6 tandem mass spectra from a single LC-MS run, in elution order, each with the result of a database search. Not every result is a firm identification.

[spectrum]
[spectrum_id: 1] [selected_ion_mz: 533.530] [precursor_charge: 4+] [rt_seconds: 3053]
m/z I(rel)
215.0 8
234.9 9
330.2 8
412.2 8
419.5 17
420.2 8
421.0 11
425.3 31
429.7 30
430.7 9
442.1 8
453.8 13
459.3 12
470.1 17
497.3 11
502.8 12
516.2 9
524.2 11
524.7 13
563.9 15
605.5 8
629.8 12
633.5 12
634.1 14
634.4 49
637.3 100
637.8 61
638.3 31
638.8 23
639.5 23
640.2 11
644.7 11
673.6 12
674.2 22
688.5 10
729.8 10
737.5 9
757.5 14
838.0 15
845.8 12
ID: ITNITDVTPIPHN(deam)GC(cam)RPPK
Reliability: outside chance
Close rivals: none
Explained peaks:
637.3 y11++
425.3 y11+++
429.7 b8++
757.5 b7+
673.6 y18+++
845.8 y15++
497.3 y4+
737.5 y13++
215.0 b2+
442.1 b4+

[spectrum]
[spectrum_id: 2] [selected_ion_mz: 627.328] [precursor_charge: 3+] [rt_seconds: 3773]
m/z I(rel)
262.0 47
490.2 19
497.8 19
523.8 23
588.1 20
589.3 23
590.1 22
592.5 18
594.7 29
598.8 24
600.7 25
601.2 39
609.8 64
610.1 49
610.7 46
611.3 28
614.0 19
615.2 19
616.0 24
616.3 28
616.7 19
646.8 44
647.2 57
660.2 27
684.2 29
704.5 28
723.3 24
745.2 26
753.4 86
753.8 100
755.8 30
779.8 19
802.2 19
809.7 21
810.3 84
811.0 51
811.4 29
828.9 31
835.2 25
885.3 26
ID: NM(ox)INVALNN(deam)GTLQHPVK
Reliability: uncertain
Close rivals: NM(ox)IN(deam)VALNNGTLQHPVK - outside chance; NM(ox)INVALNNGTLQ(deam)HPVK - outside chance
The site of the modification is ambiguous.
Explained peaks, assuming the first:
753.8 y14++
810.3 y15++
647.2 y12++
262.0 b2+
704.5 y6-NH3+
588.1 b5+
497.8 y9++

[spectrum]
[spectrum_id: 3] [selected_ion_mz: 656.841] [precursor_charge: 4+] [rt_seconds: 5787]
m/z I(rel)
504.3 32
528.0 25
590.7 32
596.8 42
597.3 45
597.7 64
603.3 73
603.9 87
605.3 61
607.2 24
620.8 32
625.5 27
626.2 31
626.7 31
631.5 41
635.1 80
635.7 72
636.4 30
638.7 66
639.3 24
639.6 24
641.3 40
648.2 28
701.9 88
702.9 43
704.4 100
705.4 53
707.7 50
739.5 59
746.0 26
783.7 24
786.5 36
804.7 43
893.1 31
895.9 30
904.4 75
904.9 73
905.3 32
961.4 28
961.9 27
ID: KQVSDGVAHIHASFNN(deam)TIVTITDR
Reliability: outside chance
Close rivals: KQVSDGVAHIHASFN(deam)NTIVTITDR - outside chance; KQ(deam)VSDGVAHIHASFNNTIVTITDR - outside chance
The site of the modification is ambiguous.
Explained peaks, assuming the first:
704.4 y6+
904.9 b17++
605.3 y5+
739.5 b14++
705.4 y6+ isotope
504.3 y4+
648.2 y11++
961.4 b18++

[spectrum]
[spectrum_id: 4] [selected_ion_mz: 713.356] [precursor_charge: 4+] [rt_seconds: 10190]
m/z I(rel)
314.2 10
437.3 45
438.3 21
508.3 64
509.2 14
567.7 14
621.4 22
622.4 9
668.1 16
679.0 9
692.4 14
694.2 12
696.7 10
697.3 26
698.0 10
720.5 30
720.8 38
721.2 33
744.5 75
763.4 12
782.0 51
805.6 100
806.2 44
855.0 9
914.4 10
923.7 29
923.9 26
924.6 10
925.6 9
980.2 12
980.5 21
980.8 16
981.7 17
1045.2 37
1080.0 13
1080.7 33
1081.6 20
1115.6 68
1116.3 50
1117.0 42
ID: (cam)-AGEHIGIC(cam)SVC(cam)SAHPLVIEAALAFDR
Reliability: outside chance
Close rivals: none
Explained peaks:
805.6 y15++
508.3 y4+
782.0 b22+++
437.3 y3+
720.8 b20+++
923.7 b17++
621.4 y5+
692.4 y6+
509.2 y4+ isotope
1080.0 b20++
763.4 y7+
980.2 b18++
914.4 b17-H2O++

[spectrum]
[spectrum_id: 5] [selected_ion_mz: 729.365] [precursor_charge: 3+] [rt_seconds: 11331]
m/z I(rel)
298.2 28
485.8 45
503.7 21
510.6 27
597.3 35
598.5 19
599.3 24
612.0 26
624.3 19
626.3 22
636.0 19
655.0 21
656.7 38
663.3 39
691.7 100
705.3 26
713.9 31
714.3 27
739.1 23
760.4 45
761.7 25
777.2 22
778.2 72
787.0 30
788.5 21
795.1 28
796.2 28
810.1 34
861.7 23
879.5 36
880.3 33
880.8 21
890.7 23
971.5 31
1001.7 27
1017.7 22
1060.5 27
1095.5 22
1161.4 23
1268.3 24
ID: SPLLPQLGLGADYTYSN(deam)GYR
Reliability: uncertain
Close rivals: none
Explained peaks:
760.4 y6+
663.3 b13++
597.3 y5+
713.9 b14++
298.2 b3+
1001.7 y18++
861.7 y7+
788.5 b8-H2O+

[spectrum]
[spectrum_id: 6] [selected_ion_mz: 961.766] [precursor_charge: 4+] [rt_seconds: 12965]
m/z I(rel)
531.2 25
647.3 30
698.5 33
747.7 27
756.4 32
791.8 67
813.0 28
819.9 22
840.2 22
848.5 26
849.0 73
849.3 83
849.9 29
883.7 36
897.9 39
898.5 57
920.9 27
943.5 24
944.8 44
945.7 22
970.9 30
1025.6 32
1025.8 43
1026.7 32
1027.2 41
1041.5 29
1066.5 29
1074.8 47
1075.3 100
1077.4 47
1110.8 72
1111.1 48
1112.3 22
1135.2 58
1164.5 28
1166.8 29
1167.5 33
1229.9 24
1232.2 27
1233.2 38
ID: VINVIN(deam)GKTDTLLEIAVLPLDSYAKPDIEANYQGR
Reliability: uncertain
Close rivals: VIN(deam)VINGKTDTLLEIAVLPLDSYAKPDIEANYQGR - outside chance
The site of the modification is ambiguous.
Explained peaks, assuming the first:
1075.3 y19++
1110.8 y20++
898.5 b17++
1025.8 y18++
1167.5 y21++
756.4 b14++
813.0 b15++
848.5 b16++

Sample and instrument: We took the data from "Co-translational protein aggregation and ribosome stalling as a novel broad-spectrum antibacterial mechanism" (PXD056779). This one is from Escherichia coli. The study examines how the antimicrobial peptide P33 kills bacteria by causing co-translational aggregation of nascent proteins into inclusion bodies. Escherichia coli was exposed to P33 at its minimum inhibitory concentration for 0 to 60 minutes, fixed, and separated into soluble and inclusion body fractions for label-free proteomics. Sample conditions: material: cells. The sample was digested using trypsin. Data were collected on LTQ Orbitrap Elite. Fragment masses are of low resolution, good to about 0.5 m/z.